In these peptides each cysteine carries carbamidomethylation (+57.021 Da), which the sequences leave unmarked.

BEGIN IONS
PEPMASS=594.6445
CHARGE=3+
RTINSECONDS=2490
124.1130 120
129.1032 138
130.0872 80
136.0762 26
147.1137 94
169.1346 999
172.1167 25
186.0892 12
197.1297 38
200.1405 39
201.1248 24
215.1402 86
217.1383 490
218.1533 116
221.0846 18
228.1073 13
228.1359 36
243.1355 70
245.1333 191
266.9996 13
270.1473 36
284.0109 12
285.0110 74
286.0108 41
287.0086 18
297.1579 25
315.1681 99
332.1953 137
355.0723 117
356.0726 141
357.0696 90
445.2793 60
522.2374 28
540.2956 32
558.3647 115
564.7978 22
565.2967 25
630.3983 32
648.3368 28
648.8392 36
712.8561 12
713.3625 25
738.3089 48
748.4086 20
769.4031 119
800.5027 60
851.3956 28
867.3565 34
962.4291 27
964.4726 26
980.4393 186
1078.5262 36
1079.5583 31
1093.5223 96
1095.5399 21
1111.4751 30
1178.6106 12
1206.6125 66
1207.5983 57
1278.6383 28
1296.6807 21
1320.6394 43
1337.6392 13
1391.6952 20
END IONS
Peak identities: 147.1137 [y1]; 218.1533 [y2]; 332.1953 [y3]; 445.2793 [y4]; 558.3647 [y5]; 540.2956 [y9 2+]; 648.3368 [y11 2+]; 712.8561 [y12 2+]; 769.4031 [y13 2+]; 245.1333 [b2]; 1337.6392 [b11]; 129.1032 [y1-H2O]; 130.0872 [y1-NH3]; 200.1405 [y2-H2O]; 201.1248 [y2-NH3]; 315.1681 [y3-NH3]; 1278.6383 [y11-NH3]; 217.1383 [a2]; 522.2374 [int YRSD]; 136.0762 [imm. Y]; 648.8392 [y11 2+ isotope]
Plausible peptides:
* LMLESEYRSDIINAK | 0.99
Modified residues: none
Intensity explained: 39%
Cleavages seen: 9 of 14
Source protein: Ankyrin repeat and SOCS box protein 7 (ASB7, Q9H672)
Location: 99-113
Order not fixed by the main ion series: L1-M2, S5-E6, Y7-D10

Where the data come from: The sample was obtained from Homo sapiens. Peptides were generated by digestion with trypsin. Note that fragmentation was by HCD.